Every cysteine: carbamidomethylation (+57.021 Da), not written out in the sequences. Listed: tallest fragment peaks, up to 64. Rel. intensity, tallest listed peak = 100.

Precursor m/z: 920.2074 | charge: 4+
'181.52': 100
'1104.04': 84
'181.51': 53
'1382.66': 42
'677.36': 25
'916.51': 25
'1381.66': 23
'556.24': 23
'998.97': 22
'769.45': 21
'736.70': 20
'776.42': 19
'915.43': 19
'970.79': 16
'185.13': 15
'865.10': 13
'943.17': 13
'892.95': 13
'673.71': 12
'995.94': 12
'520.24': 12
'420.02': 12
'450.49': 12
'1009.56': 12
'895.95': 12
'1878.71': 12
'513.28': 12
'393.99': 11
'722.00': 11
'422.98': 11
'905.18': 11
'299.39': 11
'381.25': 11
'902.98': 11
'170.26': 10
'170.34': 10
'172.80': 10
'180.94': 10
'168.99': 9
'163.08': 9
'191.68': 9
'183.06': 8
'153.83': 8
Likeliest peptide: ALLAADTLFPEGSGQPLSADDRDFVWEVSQSLSR (weak, 60%) or none of these (weak, 40%)
Measured neutral mass: 3676.800 Da
Peak identities: b2 185.13; int. PEGSGQ 556.24; y6 677.36; b8 769.45; y7 776.42; b9 916.51; y17++ 998.97; y19++ 1104.04; y25++ 1381.66

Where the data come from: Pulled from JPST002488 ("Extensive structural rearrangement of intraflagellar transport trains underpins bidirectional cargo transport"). Species: Chlamydomonas reinhardtii. Conditions of this sample: strain: CC-4422 (dhc1b-3, mt+); genotype: dhc1b-3 temperature-sensitive dynein-2 heavy chain mutant; material: cilia; treatment: 34 °C for 10 hours, in situ DSSO cross-linking; medium: Tris-acetate-phosphate (TAP); extract: DSSO cross-linked peptides, size exclusion chromatography fraction; fraction: SEC B2. The digestion used trypsin. Acquired on Orbitrap Eclipse.